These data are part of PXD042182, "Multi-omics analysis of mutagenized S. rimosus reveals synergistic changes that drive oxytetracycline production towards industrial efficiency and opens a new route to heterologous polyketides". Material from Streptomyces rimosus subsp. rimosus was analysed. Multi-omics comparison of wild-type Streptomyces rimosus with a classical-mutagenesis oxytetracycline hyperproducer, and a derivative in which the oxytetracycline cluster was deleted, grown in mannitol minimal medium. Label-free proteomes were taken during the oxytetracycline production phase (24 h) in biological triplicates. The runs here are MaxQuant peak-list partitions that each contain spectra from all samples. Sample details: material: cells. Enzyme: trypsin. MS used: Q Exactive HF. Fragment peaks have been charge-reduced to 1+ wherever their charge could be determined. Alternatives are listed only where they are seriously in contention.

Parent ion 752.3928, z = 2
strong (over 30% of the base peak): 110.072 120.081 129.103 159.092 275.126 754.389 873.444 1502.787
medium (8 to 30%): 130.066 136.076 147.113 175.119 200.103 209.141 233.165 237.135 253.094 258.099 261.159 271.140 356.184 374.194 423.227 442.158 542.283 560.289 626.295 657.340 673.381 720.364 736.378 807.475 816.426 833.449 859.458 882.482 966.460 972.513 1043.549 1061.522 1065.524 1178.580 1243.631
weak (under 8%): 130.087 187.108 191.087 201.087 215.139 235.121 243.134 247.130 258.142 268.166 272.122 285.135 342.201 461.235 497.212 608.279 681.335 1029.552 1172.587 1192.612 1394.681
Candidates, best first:
- FLAEAVGGAELEAAR: 0.99
Molecular formula: C66H106N18O22
Monoisotopic mass: 1502.7729 Da
Precursor error: -1.2 ppm
Intensity explained: 19%
Bond coverage: 7 of 14
Protein's organism: Streptomyces rimosus
Residues the ladder does not order: F1-L2, G7-A9, E10-A14
Interpreted peaks: imm. F (120.081); y1 (175.119); a2 (233.165); b2 (261.159); b4 (461.235); b9 (816.426); y9 (873.444); y10 (972.513); y11 (1043.549); y12 (1172.587); y13 (1243.631)